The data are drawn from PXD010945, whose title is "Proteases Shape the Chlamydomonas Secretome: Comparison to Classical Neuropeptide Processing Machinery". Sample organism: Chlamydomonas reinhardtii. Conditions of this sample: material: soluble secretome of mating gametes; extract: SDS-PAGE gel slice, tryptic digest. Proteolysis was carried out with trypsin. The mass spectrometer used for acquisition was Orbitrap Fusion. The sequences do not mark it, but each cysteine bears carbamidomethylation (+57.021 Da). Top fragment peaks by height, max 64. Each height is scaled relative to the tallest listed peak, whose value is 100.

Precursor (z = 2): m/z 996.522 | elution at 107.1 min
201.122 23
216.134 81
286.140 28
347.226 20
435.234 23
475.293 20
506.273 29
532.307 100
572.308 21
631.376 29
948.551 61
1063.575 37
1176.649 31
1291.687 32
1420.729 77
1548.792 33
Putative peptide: DLSKQEDIDGFLVGGASLK (99%)
Mods: none | Calculated mass: 1991.0211 Da | Explained intensity: 92% | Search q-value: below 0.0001 | Protein: Chloroplast triosephosphate isomerase (TIM, Q5S7Y5) | Organism: Chlamydomonas reinhardtii | Measured neutral mass: 1991.029 Da | Order taken from the database: D1-K4, G10-L12, G15-A16, S17-K19
Fragment ions:
y6: 532.307
internal SK: 216.134
y14: 1420.729
y10: 948.551
y11: 1063.575
y15: 1548.792
y13: 1291.687
y12: 1176.649
y7: 631.376
internal IDG: 286.140
a2: 201.122
b5: 572.308
y5: 475.293
y3: 347.226